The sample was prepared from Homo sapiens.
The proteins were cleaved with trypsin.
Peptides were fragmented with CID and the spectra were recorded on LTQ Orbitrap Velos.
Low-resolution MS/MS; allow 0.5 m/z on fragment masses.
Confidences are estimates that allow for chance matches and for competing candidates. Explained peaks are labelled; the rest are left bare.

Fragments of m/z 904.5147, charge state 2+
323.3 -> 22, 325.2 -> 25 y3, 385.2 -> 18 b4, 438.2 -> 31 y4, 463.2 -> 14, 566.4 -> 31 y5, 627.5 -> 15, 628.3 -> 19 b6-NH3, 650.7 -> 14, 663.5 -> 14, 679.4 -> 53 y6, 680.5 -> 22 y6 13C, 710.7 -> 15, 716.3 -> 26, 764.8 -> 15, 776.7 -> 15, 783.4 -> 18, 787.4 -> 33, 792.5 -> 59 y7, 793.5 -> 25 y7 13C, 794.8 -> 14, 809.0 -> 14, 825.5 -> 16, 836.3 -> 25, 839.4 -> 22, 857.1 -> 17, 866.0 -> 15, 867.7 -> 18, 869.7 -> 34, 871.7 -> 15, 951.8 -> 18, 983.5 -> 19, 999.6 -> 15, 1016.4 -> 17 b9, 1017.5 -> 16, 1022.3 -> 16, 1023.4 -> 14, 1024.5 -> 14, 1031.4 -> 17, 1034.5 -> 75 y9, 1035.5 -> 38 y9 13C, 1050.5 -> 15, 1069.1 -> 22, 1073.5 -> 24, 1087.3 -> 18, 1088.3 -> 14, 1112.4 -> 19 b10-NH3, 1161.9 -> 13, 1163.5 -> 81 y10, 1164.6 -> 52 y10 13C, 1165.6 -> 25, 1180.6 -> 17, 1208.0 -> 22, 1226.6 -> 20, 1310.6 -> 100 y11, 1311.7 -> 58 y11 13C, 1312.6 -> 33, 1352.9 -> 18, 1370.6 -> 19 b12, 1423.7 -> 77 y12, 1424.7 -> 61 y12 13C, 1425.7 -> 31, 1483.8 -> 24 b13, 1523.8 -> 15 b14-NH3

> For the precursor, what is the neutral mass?
Computed: 1807.015 Da. Method: (m/z − 1.00728) × 2.

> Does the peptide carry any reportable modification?
Yes (a heavy SILAC label on K16).

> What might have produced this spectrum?
NNGVLFENQLLQIGLK(+8.01)
Estimated probability: 99%

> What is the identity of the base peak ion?
The peak at m/z 1310.6 is the ion y11, which here means the last 11 residues (FENQLLQIGLK), charge 1+.

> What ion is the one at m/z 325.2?
m/z 325.2 = y3; the last 3 residues (GLK), charge 1+.

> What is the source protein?
AP-2 complex subunit alpha-2 (AP2A2, O94973), residues 713 to 728.

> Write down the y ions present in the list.
y3, y4, y5, y6, y7, y9, y10, y11 and y12.